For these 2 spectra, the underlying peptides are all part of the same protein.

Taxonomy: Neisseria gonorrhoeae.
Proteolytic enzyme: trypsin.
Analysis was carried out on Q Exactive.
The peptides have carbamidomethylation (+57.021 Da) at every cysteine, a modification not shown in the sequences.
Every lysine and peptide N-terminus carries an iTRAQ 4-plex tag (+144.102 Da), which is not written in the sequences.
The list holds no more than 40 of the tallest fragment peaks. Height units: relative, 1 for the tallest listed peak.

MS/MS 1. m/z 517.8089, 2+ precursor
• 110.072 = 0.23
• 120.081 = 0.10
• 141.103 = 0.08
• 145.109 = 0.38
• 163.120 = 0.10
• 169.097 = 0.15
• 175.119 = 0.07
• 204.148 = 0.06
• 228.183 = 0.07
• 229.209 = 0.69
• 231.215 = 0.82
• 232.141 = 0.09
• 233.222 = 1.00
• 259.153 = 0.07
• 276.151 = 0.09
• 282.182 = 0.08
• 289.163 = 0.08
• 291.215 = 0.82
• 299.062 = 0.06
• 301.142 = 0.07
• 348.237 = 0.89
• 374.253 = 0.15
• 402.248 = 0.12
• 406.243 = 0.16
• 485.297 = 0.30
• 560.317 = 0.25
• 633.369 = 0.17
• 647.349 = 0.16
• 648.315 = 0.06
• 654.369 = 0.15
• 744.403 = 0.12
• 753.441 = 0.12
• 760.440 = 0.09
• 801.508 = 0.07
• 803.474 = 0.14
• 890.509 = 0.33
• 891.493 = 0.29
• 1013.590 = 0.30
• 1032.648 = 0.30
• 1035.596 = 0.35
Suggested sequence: SGINLDK - secure
Fragment annotation: {"cleaved tag": 145.109, "a1+": 204.148, "b1+": 232.141, "b2+": 289.163, "y1+": 291.215, "a3+": 374.253, "b3+": 402.248, "y2+": 406.243, "y4+": 633.369, "b6+": 744.403, "y6+": 803.474}

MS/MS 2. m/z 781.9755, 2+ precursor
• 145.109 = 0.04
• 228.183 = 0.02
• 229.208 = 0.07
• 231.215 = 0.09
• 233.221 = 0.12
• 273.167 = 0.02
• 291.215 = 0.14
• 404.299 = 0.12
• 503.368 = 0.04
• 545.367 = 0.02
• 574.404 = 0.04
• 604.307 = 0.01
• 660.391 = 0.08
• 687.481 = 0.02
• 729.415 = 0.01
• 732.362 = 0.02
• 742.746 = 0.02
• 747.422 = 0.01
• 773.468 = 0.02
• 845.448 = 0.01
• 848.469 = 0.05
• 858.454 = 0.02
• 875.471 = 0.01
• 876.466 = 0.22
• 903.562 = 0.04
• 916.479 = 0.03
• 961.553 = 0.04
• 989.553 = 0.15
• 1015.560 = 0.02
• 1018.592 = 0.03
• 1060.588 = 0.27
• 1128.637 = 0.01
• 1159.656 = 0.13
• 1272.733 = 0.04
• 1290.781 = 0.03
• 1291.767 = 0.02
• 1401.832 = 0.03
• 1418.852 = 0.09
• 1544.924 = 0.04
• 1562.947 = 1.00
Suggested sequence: QKDSEIAVLK - secure
Fragment annotation: {"cleaved tag": 145.109, "b1+": 273.167, "y1+": 291.215, "y2+": 404.299, "y3+": 503.368, "b2+": 545.367, "y4+": 574.404, "internal KDSE": 604.307, "b3+": 660.391, "y5+": 687.481, "b4-H2O+": 729.415, "b4+": 747.422, "precursor-NH3++": 773.468, "a5+": 848.469, "b5-H2O+": 858.454, "b5+": 876.466, "y7+": 903.562, "a6+": 961.553, "b6+": 989.553, "y8+": 1018.592, "b7+": 1060.588, "b8+": 1159.656, "b9+": 1272.733, "y9+": 1290.781, "precursor+": 1562.947}

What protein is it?
DNA-binding protein (E8M63_04575, A0A1D3ENE8).

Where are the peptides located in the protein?
SGINLDK (40-46), QKDSEIAVLK (110-119).

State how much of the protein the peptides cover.
Out of 129 residues, 17; that is 13%.